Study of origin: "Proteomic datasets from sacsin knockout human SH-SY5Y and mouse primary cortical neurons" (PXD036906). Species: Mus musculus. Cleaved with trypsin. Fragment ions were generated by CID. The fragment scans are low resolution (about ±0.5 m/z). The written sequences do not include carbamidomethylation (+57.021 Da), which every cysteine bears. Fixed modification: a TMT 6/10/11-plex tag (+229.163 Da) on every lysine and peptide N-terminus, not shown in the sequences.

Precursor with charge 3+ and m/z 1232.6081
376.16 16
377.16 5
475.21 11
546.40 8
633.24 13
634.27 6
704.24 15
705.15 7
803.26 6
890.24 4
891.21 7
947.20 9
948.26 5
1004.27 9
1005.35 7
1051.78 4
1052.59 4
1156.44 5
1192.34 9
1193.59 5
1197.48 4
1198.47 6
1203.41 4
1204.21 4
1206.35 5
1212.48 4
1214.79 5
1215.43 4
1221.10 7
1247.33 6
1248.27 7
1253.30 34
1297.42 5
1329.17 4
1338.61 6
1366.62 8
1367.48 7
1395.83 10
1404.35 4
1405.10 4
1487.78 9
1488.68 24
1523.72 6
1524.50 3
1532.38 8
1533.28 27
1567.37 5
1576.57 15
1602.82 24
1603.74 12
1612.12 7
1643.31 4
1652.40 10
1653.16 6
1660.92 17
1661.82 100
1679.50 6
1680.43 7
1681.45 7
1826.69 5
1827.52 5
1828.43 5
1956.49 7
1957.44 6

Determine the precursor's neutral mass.
The value is 3694.802 Da, the product of (m/z − 1.00728) and 3.

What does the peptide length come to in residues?
Length: 30 residues.

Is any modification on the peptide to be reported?
Modifications to report: none.

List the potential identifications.
FNVGEDCPVFDGLFEFCQLSTGGSVASAVK
Probability: 99%

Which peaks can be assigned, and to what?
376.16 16 y1
377.16 5 ?
475.21 11 y2
546.40 8 y3
633.24 13 y4
634.27 6 y4 M+1
704.24 15 y5
705.15 7 y5 M+1
803.26 6 y6
890.24 4 y7
891.21 7 b6
947.20 9 y8
948.26 5 y8 M+1
1004.27 9 y9
1005.35 7 y9 M+1
1051.78 4 b16++
1052.59 4 ?
1156.44 5 ?
1192.34 9 y11
1193.59 5 ?
1197.48 4 ?
1198.47 6 ?
1203.41 4 ?
1204.21 4 ?
1206.35 5 ?
1212.48 4 ?
1214.79 5 ?
1215.43 4 ?
1221.10 7 ?
1247.33 6 b9
1248.27 7 ?
1253.30 34 ?
1297.42 5 ?
1329.17 4 ?
1338.61 6 ?
1366.62 8 ?
1367.48 7 ?
1395.83 10 ?
1404.35 4 ?
1405.10 4 ?
1487.78 9 b25-H2O++
1488.68 24 ?
1523.72 6 ?
1524.50 3 ?
1532.38 8 b26++
1533.28 27 ?
1567.37 5 ?
1576.57 15 y14-NH3
1602.82 24 ?
1603.74 12 ?
1612.12 7 ?
1643.31 4 ?
1652.40 10 ?
1653.16 6 ?
1660.92 17 b29++
1661.82 100 b13-H2O
1679.50 6 b13
1680.43 7 b13 M+1
1681.45 7 ?
1826.69 5 b14
1827.52 5 b14 M+1
1828.43 5 ?
1956.49 7 ?
1957.44 6 ?

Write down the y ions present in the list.
y1, y2, y3, y4, y5, y6, y7, y8, y9 and y11.

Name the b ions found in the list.
b6, b9, b13, b14, b16, b26 and b29.